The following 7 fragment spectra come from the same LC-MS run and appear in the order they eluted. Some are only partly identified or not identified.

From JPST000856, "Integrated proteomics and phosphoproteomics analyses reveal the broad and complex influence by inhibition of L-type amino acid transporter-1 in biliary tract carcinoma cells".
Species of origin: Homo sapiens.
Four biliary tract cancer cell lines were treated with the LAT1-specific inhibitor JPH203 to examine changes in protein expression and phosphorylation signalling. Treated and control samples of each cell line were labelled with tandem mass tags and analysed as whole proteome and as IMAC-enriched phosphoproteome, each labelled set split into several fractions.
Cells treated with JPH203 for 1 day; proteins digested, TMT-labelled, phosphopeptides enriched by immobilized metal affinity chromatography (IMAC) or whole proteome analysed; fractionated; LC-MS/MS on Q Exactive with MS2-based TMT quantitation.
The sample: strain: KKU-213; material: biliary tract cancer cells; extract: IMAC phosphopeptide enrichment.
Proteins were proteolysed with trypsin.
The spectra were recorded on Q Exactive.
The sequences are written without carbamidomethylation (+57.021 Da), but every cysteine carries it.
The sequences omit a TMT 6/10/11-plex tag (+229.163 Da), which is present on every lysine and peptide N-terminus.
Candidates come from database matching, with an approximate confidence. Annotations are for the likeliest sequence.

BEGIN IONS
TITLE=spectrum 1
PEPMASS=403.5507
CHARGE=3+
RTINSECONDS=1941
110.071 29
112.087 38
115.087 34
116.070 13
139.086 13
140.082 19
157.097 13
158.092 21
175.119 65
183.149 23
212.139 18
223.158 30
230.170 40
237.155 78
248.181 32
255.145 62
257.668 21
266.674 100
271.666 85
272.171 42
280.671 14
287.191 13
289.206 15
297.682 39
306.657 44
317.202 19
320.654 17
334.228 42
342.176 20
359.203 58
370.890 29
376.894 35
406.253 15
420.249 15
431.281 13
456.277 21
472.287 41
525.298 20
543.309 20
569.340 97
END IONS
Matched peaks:
* 175.119 = y1
* 272.171 = y2
* 359.203 = y3
* 472.287 = y4
* 569.340 = y5
* 317.202 = b1
* 237.155 = b2(2+)
* 320.654 = b3(2+)
* 158.092 = y1-NH3
* 255.145 = y2-NH3
* 342.176 = y3-NH3
* 456.277 = b2-NH3
* 271.666 = b3-H3PO4(2+)
* 420.249 = b6-H3PO4(2+)
* 289.206 = a1
* 370.890 = prec-H3PO4(3+)
* 112.087 = immonium R-NH3
* 230.170 = cleaved tag
Rank 1: SRS[Phospho]PLSPR
Confidence: 99%
Error: +2.1 ppm | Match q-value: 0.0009 | Protein: Non-structural maintenance of chromosomes element 4 homolog A (NSMCE4A, Q9NXX6) | Species: Homo sapiens

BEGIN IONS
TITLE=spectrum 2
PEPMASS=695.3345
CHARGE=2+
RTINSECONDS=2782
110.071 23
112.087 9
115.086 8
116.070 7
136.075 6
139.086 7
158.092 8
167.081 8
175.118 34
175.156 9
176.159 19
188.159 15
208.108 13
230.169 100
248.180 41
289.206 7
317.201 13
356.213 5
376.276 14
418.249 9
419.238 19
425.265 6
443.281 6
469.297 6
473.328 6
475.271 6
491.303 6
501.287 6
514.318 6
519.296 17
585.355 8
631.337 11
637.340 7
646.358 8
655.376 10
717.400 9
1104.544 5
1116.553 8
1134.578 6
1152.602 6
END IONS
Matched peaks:
* 175.118 = y1
* 419.238 = y3
* 317.201 = b1
* 418.249 = b2
* 519.296 = b3
* 717.400 = b5
* 158.092 = y1-NH3
* 501.287 = b3-H2O
* 289.206 = a1
* 491.303 = a3
* 112.087 = immonium R-NH3
* 230.169 = cleaved tag
Rank 1: STTPTSS[Phospho]PFR
Confidence: 85%
Other candidates: STTPTS[Phospho]SPFR (10%)
Error: +0.3 ppm | Protein: Protein PRRC2C (PRRC2C, Q9Y520) | Species: Homo sapiens

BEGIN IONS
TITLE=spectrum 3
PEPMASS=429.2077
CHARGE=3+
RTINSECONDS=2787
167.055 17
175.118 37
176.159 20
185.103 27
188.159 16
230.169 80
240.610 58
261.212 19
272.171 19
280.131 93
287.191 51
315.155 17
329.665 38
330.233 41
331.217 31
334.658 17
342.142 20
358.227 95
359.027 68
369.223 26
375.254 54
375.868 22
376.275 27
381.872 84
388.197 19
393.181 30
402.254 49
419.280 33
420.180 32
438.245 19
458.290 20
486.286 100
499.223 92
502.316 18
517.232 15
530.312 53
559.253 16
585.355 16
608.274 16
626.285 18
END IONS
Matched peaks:
* 175.118 = y1
* 402.254 = y3
* 331.217 = b1
* 499.223 = b6(2+)
* 230.169 = cleaved tag
Rank 1: TS[Phospho]DRDLNR
Confidence: 85%
Other candidates: T[Phospho]SDRDLNR (5%)
Error: -1.1 ppm | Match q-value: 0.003 | Protein: Cyclic nucleotide-gated channel alpha-3 (CNGA3, Q16281) | Species: Homo sapiens

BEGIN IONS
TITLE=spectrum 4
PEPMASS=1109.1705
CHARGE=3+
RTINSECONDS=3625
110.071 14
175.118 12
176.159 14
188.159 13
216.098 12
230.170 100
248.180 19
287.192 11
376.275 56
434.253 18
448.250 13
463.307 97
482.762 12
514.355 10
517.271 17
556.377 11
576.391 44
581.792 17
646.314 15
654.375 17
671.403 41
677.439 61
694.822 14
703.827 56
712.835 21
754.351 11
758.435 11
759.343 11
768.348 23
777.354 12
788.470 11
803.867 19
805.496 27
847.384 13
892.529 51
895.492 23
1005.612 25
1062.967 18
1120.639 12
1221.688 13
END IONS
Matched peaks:
* 376.275 = y1
* 463.307 = y2
* 576.391 = y3
* 677.439 = y4
* 805.496 = y5
* 892.529 = y6
* 1005.612 = y7
* 1120.639 = y8
* 1221.688 = y9
* 287.192 = b1
* 556.377 = b3
* 671.403 = b4
* 758.435 = b5
* 895.492 = b6
* 448.250 = b6(2+)
* 788.470 = y5-NH3
* 654.375 = b4-NH3
* 482.762 = b7-H3PO4(2+)
* 712.835 = b11-H3PO4(2+)
* 777.354 = b12-H3PO4(2+)
* 216.098 = internal SQ
* 110.071 = immonium H
* 230.170 = cleaved tag
Rank 1: GLRDSHS[Phospho]SEEDEASS[Phospho]QTDLSQTISK
Confidence: 45%
Other candidates: GLRDSHS[Phospho]SEEDEAS[Phospho]SQTDLSQTISK (40%)
Protein: Torsin-1A-interacting protein 1 (TOR1AIP1, Q5JTV8) | Species: Homo sapiens

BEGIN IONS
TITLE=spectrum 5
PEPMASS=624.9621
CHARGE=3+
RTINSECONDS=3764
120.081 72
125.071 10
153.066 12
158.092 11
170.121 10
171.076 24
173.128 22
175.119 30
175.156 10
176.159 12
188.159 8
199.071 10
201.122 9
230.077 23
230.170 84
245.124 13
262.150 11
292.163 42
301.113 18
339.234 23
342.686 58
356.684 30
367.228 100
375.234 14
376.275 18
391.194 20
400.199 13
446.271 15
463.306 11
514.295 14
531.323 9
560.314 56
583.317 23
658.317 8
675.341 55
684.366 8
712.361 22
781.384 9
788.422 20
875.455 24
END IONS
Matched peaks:
* 175.119 = y1
* 262.150 = y2
* 375.234 = y3
* 446.271 = y4
* 560.314 = y5
* 675.341 = y6
* 788.422 = y7
* 875.455 = y8
* 367.228 = b1
* 514.295 = b2
* 158.092 = y1-NH3
* 245.124 = y2-NH3
* 658.317 = y6-NH3
* 583.317 = b3-H3PO4
* 292.163 = b3-H3PO4(2+)
* 712.361 = b4-H3PO4
* 356.684 = b4-H3PO4(2+)
* 400.199 = b5-H3PO4(2+)
* 339.234 = a1
* 173.128 = internal SI-CO
* 201.122 = internal SI
* 230.077 = internal DN
* 301.113 = internal DNA
* 120.081 = immonium F
* 230.170 = cleaved tag
Rank 1: HFS[Phospho]ESTSIDNALSR
Confidence: 98%
Error: +1.4 ppm | Protein: Exophilin-5 (EXPH5, Q8NEV8) | Species: Homo sapiens

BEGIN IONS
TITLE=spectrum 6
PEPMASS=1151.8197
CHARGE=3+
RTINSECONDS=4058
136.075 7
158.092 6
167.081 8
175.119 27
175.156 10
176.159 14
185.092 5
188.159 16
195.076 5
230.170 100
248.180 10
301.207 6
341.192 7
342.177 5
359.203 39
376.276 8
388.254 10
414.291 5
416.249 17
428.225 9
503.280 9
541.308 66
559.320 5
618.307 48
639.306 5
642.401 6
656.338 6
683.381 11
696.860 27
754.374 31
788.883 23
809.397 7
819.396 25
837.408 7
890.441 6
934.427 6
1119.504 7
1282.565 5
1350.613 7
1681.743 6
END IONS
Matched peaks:
* 175.119 = y1
* 359.203 = y3
* 416.249 = b1
* 503.280 = b2
* 618.307 = b3
* 696.860 = b8(2+)
* 754.374 = b9(2+)
* 158.092 = y1-NH3
* 341.192 = y3-H2O
* 342.177 = y3-NH3
* 428.225 = y4-H3PO4
* 541.308 = y5-H3PO4
* 656.338 = y6-H3PO4
* 819.396 = y7-H3PO4
* 934.427 = y8-H3PO4
* 1119.504 = y10-H3PO4
* 1282.565 = y11-H3PO4
* 1681.743 = y16-H3PO4
* 788.883 = b10-H3PO4(2+)
* 837.408 = b11-H3PO4(2+)
* 388.254 = a1
* 167.081 = internal PS-H2O
* 185.092 = internal PS
* 136.075 = immonium Y
* 230.170 = cleaved tag
Rank 1: WSDSSKQDDS[Phospho]PSGASYGQDYDLS[Phospho]PSR
Confidence: 99%
Error: -3.4 ppm | Protein: Cyclin-dependent kinase 12 (CDK12, Q9NYV4) | Species: Homo sapiens

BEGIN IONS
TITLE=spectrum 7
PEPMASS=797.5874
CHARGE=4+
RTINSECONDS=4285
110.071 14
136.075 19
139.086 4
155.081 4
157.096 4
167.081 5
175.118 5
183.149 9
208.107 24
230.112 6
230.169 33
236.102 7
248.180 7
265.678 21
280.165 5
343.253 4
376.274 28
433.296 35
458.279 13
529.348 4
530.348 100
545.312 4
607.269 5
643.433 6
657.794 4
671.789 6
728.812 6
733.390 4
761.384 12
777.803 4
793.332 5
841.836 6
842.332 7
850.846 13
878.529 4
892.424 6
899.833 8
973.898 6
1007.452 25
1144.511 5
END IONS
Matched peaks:
* 376.274 = y1
* 433.296 = y2
* 530.348 = y3
* 265.678 = y3(2+)
* 643.433 = y4
* 343.253 = b1
* 458.279 = b2
* 545.312 = b3
* 761.384 = b5
* 892.424 = b6
* 1007.452 = b7
* 1144.511 = b8
* 777.803 = b11(2+)
* 899.833 = b13(2+)
* 607.269 = b9-H3PO4(2+)
* 671.789 = b10-H3PO4(2+)
* 728.812 = b11-H3PO4(2+)
* 850.846 = b13-H3PO4(2+)
* 733.390 = a5
* 793.332 = prec-NH3(4+)
* 155.081 = internal PG
* 110.071 = immonium H
* 136.075 = immonium Y
* 230.169 = cleaved tag
Rank 1: LDSSEMDHS[Phospho]ENEDYTMSS[Phospho]PLPGK
Confidence: 65%
Other candidates: LDSSEMDHS[Phospho]ENEDYTMS[Phospho]SPLPGK (20%); LDSSEMDHS[Phospho]ENEDYT[Phospho]MSSPLPGK (10%)
Protein: Sister chromatid cohesion protein PDS5 homolog B (PDS5B, Q9NTI5) | Species: Homo sapiens